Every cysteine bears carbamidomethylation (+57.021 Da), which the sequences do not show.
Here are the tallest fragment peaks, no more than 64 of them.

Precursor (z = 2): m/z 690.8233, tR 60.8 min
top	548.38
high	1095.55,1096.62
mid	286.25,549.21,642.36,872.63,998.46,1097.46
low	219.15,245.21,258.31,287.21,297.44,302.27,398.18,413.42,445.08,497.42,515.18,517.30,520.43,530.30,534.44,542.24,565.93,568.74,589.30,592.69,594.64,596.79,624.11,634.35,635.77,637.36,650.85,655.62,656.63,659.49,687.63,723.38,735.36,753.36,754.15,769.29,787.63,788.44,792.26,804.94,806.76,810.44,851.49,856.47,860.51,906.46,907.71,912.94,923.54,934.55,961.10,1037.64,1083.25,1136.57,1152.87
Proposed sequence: VWPM(ox)EQFWNK (99%)
Mods: oxidation on M4 | Cleavages seen: 5 of 9
Explained peaks: 258.31: a2; 286.25: b2; 530.30: b4; 548.38: y8^2+; 659.49: b5; 851.49: y6; 906.46: a7; 934.55: b7; 998.46: y7; 1095.55: y8

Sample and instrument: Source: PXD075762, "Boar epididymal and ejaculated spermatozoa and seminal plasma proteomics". Source organism: Sus scrofa domesticus. Experimental condition: strain: Pietrain; material: ejaculated spermatozoa; health: mature fertile; fraction: gel band 17; extract: SDS extraction, SDS-PAGE in-gel tryptic digest. The peptides result from digestion with trypsin. Mass spectrometer: LTQ Orbitrap Velos. Fragmentation method: CID. The fragment scans are low resolution (about ±0.5 m/z).